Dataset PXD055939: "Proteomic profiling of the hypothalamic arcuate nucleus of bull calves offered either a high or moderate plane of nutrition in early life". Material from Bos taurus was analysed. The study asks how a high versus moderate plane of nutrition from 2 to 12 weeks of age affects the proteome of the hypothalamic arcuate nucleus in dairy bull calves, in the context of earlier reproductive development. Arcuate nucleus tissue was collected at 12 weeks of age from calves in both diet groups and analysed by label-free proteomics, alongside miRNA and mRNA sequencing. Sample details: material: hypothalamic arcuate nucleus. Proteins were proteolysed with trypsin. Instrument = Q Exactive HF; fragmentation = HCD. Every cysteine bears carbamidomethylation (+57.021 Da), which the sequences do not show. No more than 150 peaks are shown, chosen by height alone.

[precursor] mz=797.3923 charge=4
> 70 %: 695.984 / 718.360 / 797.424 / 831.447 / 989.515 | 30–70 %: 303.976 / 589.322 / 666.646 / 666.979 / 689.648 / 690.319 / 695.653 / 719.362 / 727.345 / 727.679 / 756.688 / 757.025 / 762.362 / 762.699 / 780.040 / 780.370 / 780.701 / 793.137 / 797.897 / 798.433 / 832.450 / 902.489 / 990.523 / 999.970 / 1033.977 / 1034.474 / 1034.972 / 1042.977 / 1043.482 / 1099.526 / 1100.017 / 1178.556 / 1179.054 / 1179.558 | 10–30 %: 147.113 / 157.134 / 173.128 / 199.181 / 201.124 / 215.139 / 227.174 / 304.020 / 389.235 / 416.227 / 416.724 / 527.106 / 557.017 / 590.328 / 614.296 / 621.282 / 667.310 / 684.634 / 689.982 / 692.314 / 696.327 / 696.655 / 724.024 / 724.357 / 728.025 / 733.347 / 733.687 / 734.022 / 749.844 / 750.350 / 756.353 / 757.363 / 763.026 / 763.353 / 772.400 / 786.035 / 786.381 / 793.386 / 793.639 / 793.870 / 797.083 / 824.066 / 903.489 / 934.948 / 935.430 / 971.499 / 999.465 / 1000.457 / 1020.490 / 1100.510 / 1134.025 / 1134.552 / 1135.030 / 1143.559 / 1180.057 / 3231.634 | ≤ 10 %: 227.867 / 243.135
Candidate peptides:
1. KEEEGSANRRPEDQELESLSAIEAELEK (probable)
PTMs: none | Error: +2.4 ppm | Bond coverage: 11 of 27 | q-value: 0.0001 | Protein: Chromogranin-A (CHGA, P05059) | Taxon: Bos taurus
Explained peaks:
| m/z | ion |
|---|---|
| 147.113 | y1 |
| 389.235 | y3 |
| 589.322 | y5 |
| 718.360 | y6 |
| 831.447 | y7 |
| 416.227 | y7++ |
| 902.489 | y8 |
| 989.515 | y9 |
| 749.844 | b13++ |
| 934.948 | b16++ |
| 999.465 | b17++ |
| 666.646 | b17+++ |
| 1042.977 | b18++ |
| 695.653 | b18+++ |
| 1099.526 | b19++ |
| 733.347 | b19+++ |
| 762.362 | b20+++ |
| 1178.556 | b21++ |
| 786.035 | b21+++ |
| 971.499 | y9-H2O |
| 772.400 | y14-NH3++ |
| 1033.977 | b18-H2O++ |
| 1134.025 | b20-H2O++ |
| 793.137 | p-NH3++++ |
| 173.128 | internal SL-CO |
| 201.124 | internal SL |
| 215.139 | internal EL-CO |
| 243.135 | internal EL |
| 590.328 | y5 isotope |
| 666.979 | b17+++ isotope |
| 667.310 | b17+++ 2nd isotope |
| 695.984 | b18+++ isotope |
| 719.362 | y6 isotope |
| 733.687 | b19+++ isotope |
| 734.022 | b19+++ 2nd isotope |
| 750.350 | b13++ isotope |
| 762.699 | b20+++ isotope |
| 793.386 | p-NH3++++ isotope |
| 793.639 | p-NH3++++ 2nd isotope |
| 832.450 | y7 isotope |
| 903.489 | y8 isotope |
| 990.523 | y9 isotope |
| 999.970 | b17++ isotope |
| 1034.474 | b18-H2O++ isotope |
| 1034.972 | b18-H2O++ 2nd isotope |
| 1043.482 | b18++ isotope |
| 1179.054 | b21++ isotope |
| 1179.558 | b21++ 2nd isotope |
| 1180.057 | b21++ 3rd isotope |